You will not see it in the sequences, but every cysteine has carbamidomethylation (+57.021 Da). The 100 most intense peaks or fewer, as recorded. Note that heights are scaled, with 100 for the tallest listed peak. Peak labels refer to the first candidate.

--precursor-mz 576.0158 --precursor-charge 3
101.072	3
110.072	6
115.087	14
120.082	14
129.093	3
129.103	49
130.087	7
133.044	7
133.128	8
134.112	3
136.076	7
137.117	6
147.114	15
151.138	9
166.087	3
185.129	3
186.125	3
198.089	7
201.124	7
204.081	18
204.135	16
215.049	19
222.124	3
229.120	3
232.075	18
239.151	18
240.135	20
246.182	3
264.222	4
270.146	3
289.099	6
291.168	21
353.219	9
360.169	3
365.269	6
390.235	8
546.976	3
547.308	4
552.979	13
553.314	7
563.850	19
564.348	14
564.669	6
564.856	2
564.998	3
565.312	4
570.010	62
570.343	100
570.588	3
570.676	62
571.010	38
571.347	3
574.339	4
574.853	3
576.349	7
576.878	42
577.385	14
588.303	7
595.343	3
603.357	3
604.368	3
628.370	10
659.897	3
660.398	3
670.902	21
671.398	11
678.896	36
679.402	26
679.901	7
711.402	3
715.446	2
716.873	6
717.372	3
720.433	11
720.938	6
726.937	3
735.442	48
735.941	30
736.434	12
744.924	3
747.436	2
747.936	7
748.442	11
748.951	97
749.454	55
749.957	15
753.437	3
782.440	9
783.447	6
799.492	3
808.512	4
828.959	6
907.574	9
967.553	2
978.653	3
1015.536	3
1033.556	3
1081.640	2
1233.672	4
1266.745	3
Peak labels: y1 147.11; y2 204.14; y3 291.17; y4 390.24; y6 604.37; y11++ 563.85; y12++ 628.37; y13++ 678.90; y14++ 735.44; y15++ 799.49; y1-H2O 129.10; y1-NH3 130.09; y2-H2O 186.13; y14-NH3++ 726.94; b2-H2O 239.15; b2-NH3 240.14; b3-NH3 353.22; b11-H2O++ 603.36; b12-H2O++ 659.90; b14-NH3++ 753.44; a1 101.07; prec-H2O+++ 570.01; prec-NH3+++ 570.34; VT internal 201.12; y11++ isotope 564.35; prec-NH3+++ isotope 570.68; prec-NH3+++ 2nd isotope 571.01; prec-NH3+++ 3rd isotope 571.35; b12-H2O++ isotope 660.40; y13++ isotope 679.40; y13++ 2nd isotope 679.90; y14++ isotope 735.94
Shortlist:
1. QKLTEIRGPVTIVSGK (0.99)
PTMs: none | Monoisotopic mass: 1725.0149 Da | Error: +6.2 ppm | Matched intensity: 51% | Backbone bonds with an ion: 10 of 15 | Source protein: Ribosome biogenesis protein BMS1 homolog (BMS1, Q14692) | Residues: 109-124 | Organism: Homo sapiens

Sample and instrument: The biological source of the sample is Homo sapiens. The sample: extract: whole proteome; method: triplex SILAC (light/medium/heavy), basic reversed-phase fractionation, Q Exactive; silac mix: light DMSO, medium lenalidomide 1 uM, heavy lenalidomide 10 uM; fraction: 13. Cleaved with trypsin. Fragmented by HCD.